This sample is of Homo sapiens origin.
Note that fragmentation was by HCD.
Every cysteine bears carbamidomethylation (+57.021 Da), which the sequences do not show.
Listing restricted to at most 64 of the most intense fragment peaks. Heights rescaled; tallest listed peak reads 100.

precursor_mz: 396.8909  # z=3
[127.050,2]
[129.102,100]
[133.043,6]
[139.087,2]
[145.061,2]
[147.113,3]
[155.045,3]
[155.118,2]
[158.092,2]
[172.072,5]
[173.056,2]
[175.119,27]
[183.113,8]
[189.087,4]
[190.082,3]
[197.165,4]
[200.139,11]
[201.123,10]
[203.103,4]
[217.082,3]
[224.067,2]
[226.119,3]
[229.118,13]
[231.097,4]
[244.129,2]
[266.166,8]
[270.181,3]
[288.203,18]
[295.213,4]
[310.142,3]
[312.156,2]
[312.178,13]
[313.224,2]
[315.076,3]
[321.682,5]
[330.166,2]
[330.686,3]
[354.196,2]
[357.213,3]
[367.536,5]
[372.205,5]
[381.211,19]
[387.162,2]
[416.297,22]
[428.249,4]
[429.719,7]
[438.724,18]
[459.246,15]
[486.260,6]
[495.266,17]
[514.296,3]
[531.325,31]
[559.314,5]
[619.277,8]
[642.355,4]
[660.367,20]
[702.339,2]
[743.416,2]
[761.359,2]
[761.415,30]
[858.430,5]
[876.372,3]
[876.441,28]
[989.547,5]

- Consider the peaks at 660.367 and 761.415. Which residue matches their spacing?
  That is a gap of 101.048, so it matches threonine (T) (residue mass 101.048).

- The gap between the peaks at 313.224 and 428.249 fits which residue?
  It works out to 115.025, which fits aspartate (D) (residue mass 115.027).

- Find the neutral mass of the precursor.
  1187.651 Da, where the mass equals 3 times (m/z − 1.00728).

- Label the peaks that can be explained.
  158.092 → y1-NH3
175.119 → y1
183.113 → b2-NH3
189.087 → int DT-CO
200.139 → b2
201.123 → int LD-CO
203.103 → int TE-CO
217.082 → int DT
229.118 → int LD
231.097 → int TE
244.129 → int DK
266.166 → y4++
288.203 → y2
295.213 → b3-H2O
312.156 → int LDT-H2O
313.224 → b3
321.682 → y5-H2O++
330.166 → int LDT
330.686 → y5++
357.213 → int KLD
372.205 → y6-H2O++
381.211 → y6++
416.297 → y3
428.249 → b4
429.719 → y7-H2O++
438.724 → y7++
486.260 → y8-H2O++
495.266 → y8++
514.296 → y4-NH3
531.325 → y4
559.314 → y9++
642.355 → y5-H2O
660.367 → y5
761.415 → y6
858.430 → y7-H2O
876.441 → y7

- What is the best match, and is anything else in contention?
  AKLDTEDKLR
Assignment confidence: 99%
Lower-ranked matches: none in contention

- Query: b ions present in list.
  b2, b3 and b4.